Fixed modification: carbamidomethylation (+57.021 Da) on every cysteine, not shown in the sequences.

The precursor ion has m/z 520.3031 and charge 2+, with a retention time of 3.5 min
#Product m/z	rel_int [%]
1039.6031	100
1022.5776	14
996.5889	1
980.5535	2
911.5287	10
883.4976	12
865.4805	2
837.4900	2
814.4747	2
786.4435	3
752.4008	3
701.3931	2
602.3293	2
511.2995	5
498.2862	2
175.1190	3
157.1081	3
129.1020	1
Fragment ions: 175.1190 -> y1; 786.4435 -> y8; 883.4976 -> y9; 752.4008 -> b8; 865.4805 -> b9; 157.1081 -> y1-H2O; 837.4900 -> a9; 511.2995 -> prec-H2O(2+); 1039.6031 -> prec
Interpretation: RPPTATAGLR 90%
Modifications: none | Formula: C44H78N16O13 | Calculated monoisotopic mass: 1038.5934 Da | Explained intensity: 79% | Bonds covered: 4 of 9

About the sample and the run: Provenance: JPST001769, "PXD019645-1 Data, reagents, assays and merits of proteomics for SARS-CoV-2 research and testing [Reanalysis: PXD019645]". The protease used was trypsin. Acquisition instrument: Orbitrap Fusion Lumos.